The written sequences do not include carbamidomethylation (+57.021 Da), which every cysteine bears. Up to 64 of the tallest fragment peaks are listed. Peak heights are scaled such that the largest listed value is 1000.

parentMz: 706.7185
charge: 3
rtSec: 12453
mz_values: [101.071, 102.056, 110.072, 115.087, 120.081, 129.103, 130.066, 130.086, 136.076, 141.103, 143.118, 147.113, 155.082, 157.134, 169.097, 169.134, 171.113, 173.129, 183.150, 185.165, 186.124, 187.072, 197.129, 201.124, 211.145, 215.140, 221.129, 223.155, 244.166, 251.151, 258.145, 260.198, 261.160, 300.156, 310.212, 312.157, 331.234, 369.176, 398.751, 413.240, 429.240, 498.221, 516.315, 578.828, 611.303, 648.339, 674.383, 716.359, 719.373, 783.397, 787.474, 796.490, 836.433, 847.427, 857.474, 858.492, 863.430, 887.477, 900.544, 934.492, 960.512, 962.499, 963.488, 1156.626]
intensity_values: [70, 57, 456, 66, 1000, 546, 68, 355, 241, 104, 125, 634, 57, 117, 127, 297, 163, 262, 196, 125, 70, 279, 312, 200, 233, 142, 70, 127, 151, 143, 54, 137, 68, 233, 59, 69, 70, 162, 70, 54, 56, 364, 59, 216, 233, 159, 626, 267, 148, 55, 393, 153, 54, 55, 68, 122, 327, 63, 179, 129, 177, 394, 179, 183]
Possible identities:
#1 RETETVFVPVIQAGMEALK, 99%
Modified residues: none
Explained intensity: 40%
Backbone bonds with an ion: 10 of 18
From protein: Protein transport protein Sec24C (SEC24C, P53992)
Interpreted peaks: 101.071 = Imm-Q; 102.056 = Imm-E; 120.081 = Imm-F; 129.103 = y1-H2O; 130.086 = y1-NH3; 147.113 = y1; 260.198 = y2; 310.212 = internal-PVI; 331.234 = y3; 578.828 = y11++; 648.339 = y6; 716.359 = b6; 719.373 = y7; 847.427 = y8; 857.474 = y16-H2O++; 863.430 = b7; 960.512 = y9; 962.499 = b8; 1156.626 = y11

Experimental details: The sample originates from Homo sapiens. For these spectra the fragmentation method was HCD.